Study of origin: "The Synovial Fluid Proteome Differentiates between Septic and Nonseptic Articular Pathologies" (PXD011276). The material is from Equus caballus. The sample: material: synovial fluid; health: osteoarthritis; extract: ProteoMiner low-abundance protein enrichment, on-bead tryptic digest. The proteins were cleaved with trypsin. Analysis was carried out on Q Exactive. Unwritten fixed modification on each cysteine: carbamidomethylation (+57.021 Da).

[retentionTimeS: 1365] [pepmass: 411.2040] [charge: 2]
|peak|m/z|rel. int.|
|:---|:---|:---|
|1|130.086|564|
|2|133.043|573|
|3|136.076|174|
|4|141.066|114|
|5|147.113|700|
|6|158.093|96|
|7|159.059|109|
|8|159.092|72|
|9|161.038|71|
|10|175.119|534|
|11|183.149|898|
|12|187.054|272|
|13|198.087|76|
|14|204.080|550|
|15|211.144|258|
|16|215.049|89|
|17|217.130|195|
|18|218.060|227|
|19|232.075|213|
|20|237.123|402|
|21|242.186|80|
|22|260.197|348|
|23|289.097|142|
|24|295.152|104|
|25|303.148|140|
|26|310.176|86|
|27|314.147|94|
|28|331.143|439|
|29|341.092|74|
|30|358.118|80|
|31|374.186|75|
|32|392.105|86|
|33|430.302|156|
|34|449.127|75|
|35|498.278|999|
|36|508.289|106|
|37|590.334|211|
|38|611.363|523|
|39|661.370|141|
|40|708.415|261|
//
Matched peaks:
147.113 → y1+
260.197 → y2+
430.302 → y4+
590.334 → y5+
661.370 → y6+
232.075 → b2+
392.105 → b3+
449.127 → b4+
130.086 → y1-NH3+
242.186 → y2-H2O+
133.043 → a1+
204.080 → a2+
289.097 → internal-ACG
331.143 → internal-CGI
Likeliest peptide: CACGILK
Est. probability: 99%
Mods: only the fixed ones | Theoretical neutral mass: 820.3935 Da | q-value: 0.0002 | Protein match: Vitamin K-dependent protein Z (PROZ, F6SR87) | Protein positions: 170-176